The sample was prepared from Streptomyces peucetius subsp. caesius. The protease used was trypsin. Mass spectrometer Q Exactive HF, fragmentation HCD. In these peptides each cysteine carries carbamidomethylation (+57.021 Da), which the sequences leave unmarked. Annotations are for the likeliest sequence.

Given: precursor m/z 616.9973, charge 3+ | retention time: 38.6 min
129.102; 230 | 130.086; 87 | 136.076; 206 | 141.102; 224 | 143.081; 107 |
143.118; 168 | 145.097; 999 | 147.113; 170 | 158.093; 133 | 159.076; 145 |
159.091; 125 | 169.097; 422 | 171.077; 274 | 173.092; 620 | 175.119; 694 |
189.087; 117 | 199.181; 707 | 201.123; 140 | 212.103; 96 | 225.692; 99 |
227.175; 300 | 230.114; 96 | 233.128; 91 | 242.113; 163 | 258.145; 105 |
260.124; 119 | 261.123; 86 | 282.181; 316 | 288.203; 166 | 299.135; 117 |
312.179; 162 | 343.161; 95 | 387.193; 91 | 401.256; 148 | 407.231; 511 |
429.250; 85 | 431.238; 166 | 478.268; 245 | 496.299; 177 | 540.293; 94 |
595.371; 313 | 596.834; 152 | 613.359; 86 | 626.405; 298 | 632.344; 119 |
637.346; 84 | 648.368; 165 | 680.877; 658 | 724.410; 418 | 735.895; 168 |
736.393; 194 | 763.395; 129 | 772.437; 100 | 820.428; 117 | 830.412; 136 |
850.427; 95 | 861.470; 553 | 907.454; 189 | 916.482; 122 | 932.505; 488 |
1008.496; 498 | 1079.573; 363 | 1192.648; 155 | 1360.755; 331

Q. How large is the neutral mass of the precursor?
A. First m/z − 1.00728, then × 3: 1847.970 Da.

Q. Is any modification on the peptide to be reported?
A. No reportable modification.

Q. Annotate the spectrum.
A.
175.119: y1
312.179: y2
496.299: y4
595.371: y5
724.410: y6
861.470: y7
431.238: y7++
932.505: y8
1079.573: y9
540.293: y9++
1192.648: y10
596.834: y10++
1360.755: y12
680.877: y12++
173.092: b2
260.124: b3
158.093: y1-NH3
735.895: y13-H2O++
736.393: y13-NH3++
242.113: b3-H2O
343.161: b4-H2O
145.097: a2
141.102: int(PA-CO)
159.076: int(AS)
169.097: int(PA)
171.077: int(ST-H2O)
189.087: int(ST)
212.103: int(TQ-H2O)
230.114: int(TQ)
282.181: int(PAL)
429.250: int(PALF)
637.346: int(PALFAH)

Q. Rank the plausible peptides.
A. TASTQPALFAHEVAIHR - very high

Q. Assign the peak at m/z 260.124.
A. m/z 260.124 represents b3, namely the first 3 residues (TAS), charge 1+.